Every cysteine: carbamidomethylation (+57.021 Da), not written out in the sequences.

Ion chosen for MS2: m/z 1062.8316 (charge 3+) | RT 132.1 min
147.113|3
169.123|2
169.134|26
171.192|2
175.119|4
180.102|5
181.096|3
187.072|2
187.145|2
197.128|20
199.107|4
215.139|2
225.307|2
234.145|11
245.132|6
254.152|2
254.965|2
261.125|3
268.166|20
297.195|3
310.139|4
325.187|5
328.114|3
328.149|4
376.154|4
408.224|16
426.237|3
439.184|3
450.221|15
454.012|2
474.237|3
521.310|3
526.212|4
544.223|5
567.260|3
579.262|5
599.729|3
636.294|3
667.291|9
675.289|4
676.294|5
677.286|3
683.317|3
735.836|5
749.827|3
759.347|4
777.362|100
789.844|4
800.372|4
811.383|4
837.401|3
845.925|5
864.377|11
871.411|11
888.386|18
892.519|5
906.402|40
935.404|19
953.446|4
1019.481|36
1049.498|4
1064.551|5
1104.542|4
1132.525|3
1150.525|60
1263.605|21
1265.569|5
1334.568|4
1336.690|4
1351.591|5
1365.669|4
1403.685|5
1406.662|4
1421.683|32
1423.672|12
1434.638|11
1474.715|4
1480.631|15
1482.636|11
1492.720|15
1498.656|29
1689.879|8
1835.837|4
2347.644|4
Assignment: LM(+15.99)DFGFHAPTMSFPVAGTLMIEPTESESK
Reliability: 0.99
Modifications: oxidation on M2
Elemental formula: C142H216N32O45S3
Error: -0.9 ppm
Matched intensity: 73%
Cleavages seen: 18 of 28
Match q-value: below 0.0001
From protein: Glycine dehydrogenase (decarboxylating) (gcvP, Q6MPZ6)
Position in protein: 834-862
Order not shown by the fragments: L1-M2, F4-H7, P9-T10, M11-S12, P14-V15, G17-T18, P23-T24, S26-E27
Marked peaks: y1 (147.113), PT-H2O internal (181.096), TL-CO internal (187.145), b2-CH4SO (197.128), PT internal (199.107), TL internal (215.139), y2 (234.145), LM internal (245.132), b2 (261.125), PVA internal (268.166), EPT-H2O internal (310.139), PVAG internal (325.187), EPT internal (328.149), b3 (376.154), PVAGT internal (426.237), y4 (450.221), PTESE internal (544.223), b10++ (567.260), y5 (579.262), b12-H2O++ (667.291), b12++ (676.294), b13++ (749.827), y7-H2O (759.347), y7 (777.362), b7-CH4SO (800.372), b7 (864.377), b8-CH4SO (871.411), y8-H2O (888.386), y8 (906.402), b8 (935.404), b18-H2O++ (953.446), y9 (1019.481), y10-H2O (1132.525), y10 (1150.525), y11 (1263.605), b12 (1351.591), y13-H2O (1403.685), y13 (1421.683), y14-H2O (1474.715), b13-H2O (1480.631), y14 (1492.720), b13 (1498.656)

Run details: Conditions of this sample: organism: Bdellovibrio bacteriovorus; material: cells; extract: whole cell extract; method: Q Exactive, HCD, 120 min gradient. Protease used: trypsin. Fragmentation was carried out by HCD.